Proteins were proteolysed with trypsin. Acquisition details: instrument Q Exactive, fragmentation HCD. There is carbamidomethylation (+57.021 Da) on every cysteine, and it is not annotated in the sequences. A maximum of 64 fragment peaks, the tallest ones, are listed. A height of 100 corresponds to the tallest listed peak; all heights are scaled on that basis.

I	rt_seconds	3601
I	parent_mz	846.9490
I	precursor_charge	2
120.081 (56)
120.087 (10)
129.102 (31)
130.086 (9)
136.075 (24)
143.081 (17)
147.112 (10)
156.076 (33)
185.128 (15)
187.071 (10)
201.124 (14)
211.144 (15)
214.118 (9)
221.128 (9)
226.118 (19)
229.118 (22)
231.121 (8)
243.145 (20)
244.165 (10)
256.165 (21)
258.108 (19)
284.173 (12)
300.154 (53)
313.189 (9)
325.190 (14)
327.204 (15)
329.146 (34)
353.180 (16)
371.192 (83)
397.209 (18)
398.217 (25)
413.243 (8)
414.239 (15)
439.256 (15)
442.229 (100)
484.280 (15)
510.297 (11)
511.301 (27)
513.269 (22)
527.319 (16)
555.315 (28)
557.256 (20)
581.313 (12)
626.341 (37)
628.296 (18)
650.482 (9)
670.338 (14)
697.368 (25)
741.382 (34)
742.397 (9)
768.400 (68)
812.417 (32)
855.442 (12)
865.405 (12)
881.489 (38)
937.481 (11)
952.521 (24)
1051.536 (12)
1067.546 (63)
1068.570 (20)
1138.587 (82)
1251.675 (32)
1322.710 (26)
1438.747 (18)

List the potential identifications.
AALDALADAIAADINKH
Confidence in the match: confident
Lower-ranked matches: n/a

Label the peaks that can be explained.
143.081 -> b2, 156.076 -> y1, 185.128 -> internal AL, 187.071 -> internal DA, 201.124 -> internal LD-CO, 229.118 -> internal LD, 243.145 -> internal NK, 256.165 -> b3, 258.108 -> internal ADA, 284.173 -> y2, 300.154 -> internal ALD, 327.204 -> internal AIAA, 353.180 -> b4-H2O, 371.192 -> b4, 398.217 -> y3, 413.243 -> internal LDAL, 442.229 -> b5, 511.301 -> y4, 527.319 -> a6, 555.315 -> b6, 626.341 -> b7, 697.368 -> y6, 741.382 -> b8, 768.400 -> y7, 812.417 -> b9, 881.489 -> y8, 952.521 -> y9, 1067.546 -> y10, 1138.587 -> y11, 1251.675 -> y12, 1322.710 -> y13

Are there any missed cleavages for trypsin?
1: after K16.

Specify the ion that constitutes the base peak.
The ion observed at m/z 442.229 is b5. It represents the first 5 residues (AALDA), charge 1+.

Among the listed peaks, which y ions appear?
y1, y2, y3, y4, y6, y7, y8, y9, y10, y11, y12 and y13.

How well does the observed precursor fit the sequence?
By calculation the m/z is 846.9494, which means an error of -0.5 ppm.